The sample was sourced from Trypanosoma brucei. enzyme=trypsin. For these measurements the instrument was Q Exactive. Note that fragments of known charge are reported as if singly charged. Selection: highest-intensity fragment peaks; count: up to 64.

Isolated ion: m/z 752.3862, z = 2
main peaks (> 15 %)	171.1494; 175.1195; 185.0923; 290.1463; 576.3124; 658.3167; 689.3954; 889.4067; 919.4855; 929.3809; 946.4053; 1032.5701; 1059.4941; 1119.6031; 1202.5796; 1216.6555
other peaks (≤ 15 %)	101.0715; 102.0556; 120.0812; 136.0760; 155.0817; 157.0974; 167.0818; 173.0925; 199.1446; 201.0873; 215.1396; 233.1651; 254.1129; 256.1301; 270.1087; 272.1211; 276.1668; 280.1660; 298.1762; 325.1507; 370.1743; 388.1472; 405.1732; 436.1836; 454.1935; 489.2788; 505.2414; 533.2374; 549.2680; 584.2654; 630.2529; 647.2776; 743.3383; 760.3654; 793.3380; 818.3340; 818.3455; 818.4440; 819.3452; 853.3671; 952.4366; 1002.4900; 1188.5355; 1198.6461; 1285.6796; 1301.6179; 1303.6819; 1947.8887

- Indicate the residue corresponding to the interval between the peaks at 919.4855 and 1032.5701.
  Between the peaks lies a gap of 113.0846, matching leucine or isoleucine (L/I), for which the residue mass is 113.0841.

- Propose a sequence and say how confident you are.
  EASPSITELSNVTR
Assignment confidence: confident
Lower-ranked matches: none close

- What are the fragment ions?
  a1 102.06, internal SP-CO 157.10, internal SP-H2O 167.08, a2 173.09, y1 175.12, internal SP 185.09, b2 201.09, internal IT 215.14, internal ASP 256.13, b3-H2O 270.11, y2 276.17, internal PSI-H2O 280.17, internal PSI 298.18, b5-H2O 454.19, y4 489.28, y5 576.31, y6 689.40, y7 818.44, y8 919.49, y9 1032.57, y10 1119.60, y11-H2O 1198.65, y11 1216.66, y12-H2O 1285.68, y12 1303.68

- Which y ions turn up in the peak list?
  y1, y2, y4, y5, y6, y7, y8, y9, y10, y11 and y12.

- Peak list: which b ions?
  b2.

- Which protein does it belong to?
  Syntaxin binding protein 1, putative (Tb09.160.0780, Q38FW1), residues 337 to 350.

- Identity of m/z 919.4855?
  The m/z 919.4855 peak is y8, meaning the last 8 residues (TELSNVTR), charge 1+.